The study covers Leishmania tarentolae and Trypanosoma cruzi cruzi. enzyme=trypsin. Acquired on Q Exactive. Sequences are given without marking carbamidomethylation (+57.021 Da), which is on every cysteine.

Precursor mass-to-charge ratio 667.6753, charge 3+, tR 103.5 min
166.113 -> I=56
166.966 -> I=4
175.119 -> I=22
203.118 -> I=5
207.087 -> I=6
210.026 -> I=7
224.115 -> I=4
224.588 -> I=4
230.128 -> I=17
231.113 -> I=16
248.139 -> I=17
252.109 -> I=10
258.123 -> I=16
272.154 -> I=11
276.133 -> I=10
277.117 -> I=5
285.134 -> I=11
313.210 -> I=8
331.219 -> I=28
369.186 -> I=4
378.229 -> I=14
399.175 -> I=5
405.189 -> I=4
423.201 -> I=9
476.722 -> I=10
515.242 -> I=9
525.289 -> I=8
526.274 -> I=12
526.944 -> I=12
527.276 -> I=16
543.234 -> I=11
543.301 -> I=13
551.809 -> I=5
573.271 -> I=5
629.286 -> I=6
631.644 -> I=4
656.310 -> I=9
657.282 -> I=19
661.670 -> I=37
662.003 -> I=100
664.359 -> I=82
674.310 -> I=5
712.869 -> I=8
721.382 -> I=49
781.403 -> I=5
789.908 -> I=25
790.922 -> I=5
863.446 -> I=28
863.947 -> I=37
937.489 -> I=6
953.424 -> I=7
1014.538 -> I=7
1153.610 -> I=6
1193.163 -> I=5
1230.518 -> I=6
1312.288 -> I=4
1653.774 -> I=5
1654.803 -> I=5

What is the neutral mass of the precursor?
Neutral mass: 2000.004 Da; formula: (m/z − 1.00728) × 3.

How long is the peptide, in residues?
It contains 16 residues.

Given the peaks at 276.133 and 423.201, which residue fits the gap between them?
The gap amounts to 147.068; the matching residue is phenylalanine (F) at residue mass 147.068.

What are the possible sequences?
QFFHNPQAFEVIPDRR, 99%

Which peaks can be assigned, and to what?
p-NH3^3 = 662.003, y11^2 = 664.359, y2^2 = 166.113, y12^2 = 721.382, p-H2O^3 = 661.670, y14^2 M+1 = 863.947, y14^2 = 863.446, y2 = 331.219, y13^2 = 789.908, y1 = 175.119, b5-NH3 = 657.282, a2 = 248.139, y13^3 M+1 = 527.276, b2-H2O = 258.123, y6^2 = 378.229, y4 = 543.301, y13^3 = 526.944, y4-NH3 = 526.274, y4^2 = 272.154, int(FH) = 285.134, b4-NH3 = 543.234, b8-H2O^2 = 476.722, int(HN) = 252.109, b2 = 276.133, b3 = 423.201, y4-H2O = 525.289, y12-NH3^2 = 712.869, y2-H2O = 313.210, b8-NH3 = 953.424, y8-NH3 = 1014.538, b14-NH3 = 1653.774, int(FHN) = 399.175, y13-NH3^2 = 781.403, y9^2 = 551.809, b5 = 674.310, int(FE) = 277.117, b3-H2O = 405.189, int(PDR) = 369.186, int(HN-CO) = 224.115